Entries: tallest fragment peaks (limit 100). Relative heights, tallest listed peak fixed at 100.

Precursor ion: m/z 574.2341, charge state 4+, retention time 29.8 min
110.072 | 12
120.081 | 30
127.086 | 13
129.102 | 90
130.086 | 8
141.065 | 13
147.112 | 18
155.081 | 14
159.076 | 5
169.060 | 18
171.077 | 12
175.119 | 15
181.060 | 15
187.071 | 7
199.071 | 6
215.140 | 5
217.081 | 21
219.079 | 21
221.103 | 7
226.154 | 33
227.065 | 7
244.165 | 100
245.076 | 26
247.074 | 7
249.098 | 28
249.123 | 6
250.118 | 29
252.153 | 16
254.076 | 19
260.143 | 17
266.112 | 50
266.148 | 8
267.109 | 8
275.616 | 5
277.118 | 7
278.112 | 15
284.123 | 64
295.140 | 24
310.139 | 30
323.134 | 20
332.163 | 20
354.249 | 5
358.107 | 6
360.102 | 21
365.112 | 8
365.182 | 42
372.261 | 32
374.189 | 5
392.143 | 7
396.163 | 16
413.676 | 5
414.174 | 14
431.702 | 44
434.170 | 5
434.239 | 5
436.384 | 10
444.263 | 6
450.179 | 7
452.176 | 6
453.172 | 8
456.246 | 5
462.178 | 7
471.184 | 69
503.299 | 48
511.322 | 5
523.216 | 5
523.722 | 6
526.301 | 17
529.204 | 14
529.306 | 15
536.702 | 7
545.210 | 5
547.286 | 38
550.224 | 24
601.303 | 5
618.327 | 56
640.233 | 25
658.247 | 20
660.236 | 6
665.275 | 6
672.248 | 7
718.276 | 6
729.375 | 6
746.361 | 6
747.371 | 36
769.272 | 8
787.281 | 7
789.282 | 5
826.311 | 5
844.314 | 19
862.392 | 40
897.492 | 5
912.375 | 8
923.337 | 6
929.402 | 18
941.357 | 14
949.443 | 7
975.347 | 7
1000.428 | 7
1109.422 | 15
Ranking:
- EGPGEEHFEDM(ox)ASDEDMKPK | 99%
Mods: oxidation on M11; Chemical formula: C94H140N24O39S2; Monoisotopic mass: 2292.9151 Da; Share of listed intensity explained: 53%; Bonds covered: 9 of 19; Protein: AT-rich interactive domain-containing protein 3A (ARID3A, Q99856); Taxon: Homo sapiens; Neutral mass: 2292.907 Da; Stretches of unproven order: E1-G2, G4-S13
Identified fragments: 244.165: y2, 129.102: y1-H2O, 284.123: b3, 618.327: y5, 266.112: b3-H2O, 503.299: y4, 431.702: y7++, 365.182: y6-H2O++, 862.392: y7, 747.371: y6, 226.154: y2-H2O, 372.261: y3, 120.081: Imm-F, 550.224: PGEEH internal, 360.102: DED internal, 323.134: b4-H2O, 169.060: b2-H2O, 147.112: y1, 252.153: y4++, 396.163: EHF-H2O internal, 1109.422: b10-H2O, 529.204: HFED internal, 414.174: EHF internal, 110.072: Imm-H, 453.172: GEEH internal, 130.086: y1-NH3, 187.071: b2, 392.143: FED internal, 718.276: b7-H2O, 452.176: b5-H2O, 159.076: a2, 354.249: y3-H2O, 374.189: y6++, 601.303: y5-NH3

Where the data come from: In terms of species, the sample is from Homo sapiens. For digestion, trypsin was used. Peptides were fragmented with HCD.